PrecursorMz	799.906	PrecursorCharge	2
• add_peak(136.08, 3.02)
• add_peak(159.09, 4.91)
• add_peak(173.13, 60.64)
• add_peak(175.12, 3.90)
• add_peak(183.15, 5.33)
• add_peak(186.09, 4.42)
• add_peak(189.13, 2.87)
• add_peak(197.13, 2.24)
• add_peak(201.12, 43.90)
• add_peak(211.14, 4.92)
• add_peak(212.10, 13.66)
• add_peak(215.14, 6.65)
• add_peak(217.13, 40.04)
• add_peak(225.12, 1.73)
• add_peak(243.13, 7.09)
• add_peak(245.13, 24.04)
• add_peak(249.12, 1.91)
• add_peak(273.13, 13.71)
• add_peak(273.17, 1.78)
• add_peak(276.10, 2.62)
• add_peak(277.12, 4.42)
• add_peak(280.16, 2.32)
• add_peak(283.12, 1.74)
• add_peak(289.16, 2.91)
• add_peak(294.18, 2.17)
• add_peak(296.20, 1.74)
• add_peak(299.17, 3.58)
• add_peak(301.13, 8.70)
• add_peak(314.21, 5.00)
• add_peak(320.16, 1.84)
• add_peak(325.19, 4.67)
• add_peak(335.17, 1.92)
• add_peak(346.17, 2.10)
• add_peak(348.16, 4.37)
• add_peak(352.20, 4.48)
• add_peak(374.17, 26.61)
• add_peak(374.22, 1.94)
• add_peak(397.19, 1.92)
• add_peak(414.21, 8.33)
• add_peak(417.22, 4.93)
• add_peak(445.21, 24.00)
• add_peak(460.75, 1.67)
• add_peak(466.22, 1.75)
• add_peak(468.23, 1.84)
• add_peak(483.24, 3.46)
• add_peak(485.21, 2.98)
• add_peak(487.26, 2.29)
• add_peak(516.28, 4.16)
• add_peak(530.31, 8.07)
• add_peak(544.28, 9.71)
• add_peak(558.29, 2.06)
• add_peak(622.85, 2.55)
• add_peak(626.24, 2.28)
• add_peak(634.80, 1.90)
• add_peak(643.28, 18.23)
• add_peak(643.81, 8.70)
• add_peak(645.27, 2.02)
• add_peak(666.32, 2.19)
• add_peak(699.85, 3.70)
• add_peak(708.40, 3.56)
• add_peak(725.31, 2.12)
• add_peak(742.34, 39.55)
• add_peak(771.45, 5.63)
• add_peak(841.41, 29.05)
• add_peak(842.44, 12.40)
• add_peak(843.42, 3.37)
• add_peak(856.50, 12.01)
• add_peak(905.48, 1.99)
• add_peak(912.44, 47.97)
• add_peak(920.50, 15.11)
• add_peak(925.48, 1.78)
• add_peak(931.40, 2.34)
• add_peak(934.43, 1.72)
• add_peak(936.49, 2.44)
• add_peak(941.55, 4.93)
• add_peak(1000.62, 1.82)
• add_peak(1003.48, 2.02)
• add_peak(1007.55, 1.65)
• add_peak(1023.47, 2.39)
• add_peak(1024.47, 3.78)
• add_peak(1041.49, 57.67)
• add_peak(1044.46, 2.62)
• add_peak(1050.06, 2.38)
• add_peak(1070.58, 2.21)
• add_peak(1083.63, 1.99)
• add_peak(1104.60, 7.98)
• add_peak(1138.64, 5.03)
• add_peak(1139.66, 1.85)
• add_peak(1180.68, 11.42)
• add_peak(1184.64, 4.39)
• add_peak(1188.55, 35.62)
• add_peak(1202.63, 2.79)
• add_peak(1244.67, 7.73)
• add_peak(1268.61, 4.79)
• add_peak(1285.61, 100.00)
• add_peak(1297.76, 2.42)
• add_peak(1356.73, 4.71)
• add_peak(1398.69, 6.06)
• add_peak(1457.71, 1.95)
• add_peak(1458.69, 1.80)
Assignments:
y1 +R[Methyl]: 189.13
y2 +Y: 352.20
y3 +M: 483.24
y5 +VC[Carbamidomethyl]: 742.34
y6 +V: 841.41
y7 +A: 912.44
y8 +E: 1041.49
y9 +F: 1188.55
y10 +P: 1285.61
y11 +L: 1398.69
y11(2+): 699.85
b2 +SI: 201.12
b3 +L: 314.21
y2-NH3: 335.17
y3-NH3: 466.22
y4-NH3: 626.24
y5-NH3: 725.31
y8-H2O: 1023.47
y10-NH3(2+): 634.80
b3-H2O: 296.20
a2: 173.13
internal LP-CO: 183.15
internal LP: 211.14
internal PF-CO: 217.13
internal PF: 245.13
internal FE-CO: 249.12
internal FE: 277.12
internal FEA: 348.16
internal PFE: 374.17
internal PFEA: 445.21
internal LPFE: 487.26
internal PFEAV: 544.28
imm(Y): 136.08
Best match: SILPFEAVVC[Carbamidomethyl]MYR[Methyl]
Est. probability: 90%
Other possibilities: none
Chemical formula: C73H115N17O19S2 | Backbone bonds with an ion: 10 of 12 | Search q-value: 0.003 | Protein match: Retinol dehydrogenase 10 (RDH10, Q8IZV5) | Organism: Homo sapiens

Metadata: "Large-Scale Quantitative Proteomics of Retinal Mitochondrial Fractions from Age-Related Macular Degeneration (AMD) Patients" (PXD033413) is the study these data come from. The sample was prepared from Homo sapiens. The digesting enzyme was trypsin. Instrument | Orbitrap Fusion Lumos.